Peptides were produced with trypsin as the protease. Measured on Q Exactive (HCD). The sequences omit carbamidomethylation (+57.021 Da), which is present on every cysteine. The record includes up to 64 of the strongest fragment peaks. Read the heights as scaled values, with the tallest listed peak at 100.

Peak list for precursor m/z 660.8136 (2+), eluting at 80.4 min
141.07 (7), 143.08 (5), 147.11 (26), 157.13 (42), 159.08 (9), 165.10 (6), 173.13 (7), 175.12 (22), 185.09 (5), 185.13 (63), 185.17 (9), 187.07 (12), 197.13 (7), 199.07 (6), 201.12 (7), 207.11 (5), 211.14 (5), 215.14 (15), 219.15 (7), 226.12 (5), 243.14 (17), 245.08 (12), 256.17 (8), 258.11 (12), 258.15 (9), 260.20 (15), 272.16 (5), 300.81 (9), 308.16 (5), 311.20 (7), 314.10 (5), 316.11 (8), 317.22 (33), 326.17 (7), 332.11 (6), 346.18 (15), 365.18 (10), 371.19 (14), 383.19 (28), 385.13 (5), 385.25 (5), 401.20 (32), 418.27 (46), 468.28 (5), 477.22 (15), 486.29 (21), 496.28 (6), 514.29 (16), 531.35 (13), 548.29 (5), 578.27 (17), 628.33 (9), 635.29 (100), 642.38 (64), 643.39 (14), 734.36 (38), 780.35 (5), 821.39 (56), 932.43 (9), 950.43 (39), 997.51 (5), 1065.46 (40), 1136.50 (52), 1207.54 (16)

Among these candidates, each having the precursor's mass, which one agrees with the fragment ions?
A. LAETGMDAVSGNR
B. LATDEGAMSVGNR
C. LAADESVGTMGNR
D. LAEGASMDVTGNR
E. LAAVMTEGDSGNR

C

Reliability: 99%
Labelled peaks: {"y1": 175.12, "y3": 346.18, "y4": 477.22, "y5": 578.27, "y6": 635.29, "y7": 734.36, "y8": 821.39, "y9": 950.43, "y10": 1065.46, "y11": 1136.50, "y12": 1207.54, "b2": 185.13, "b3": 256.17, "b4": 371.19, "y9-H2O": 932.43, "a2": 157.13, "int(GT-H2O)": 141.07, "int(AA)": 143.08, "int(GT)": 159.08, "int(AD)": 187.07, "int(DE)": 245.08, "int(AAD)": 258.11, "int(VGT)": 258.15, "int(DES-H2O)": 314.10, "int(ADE)": 316.11, "int(DES)": 332.11}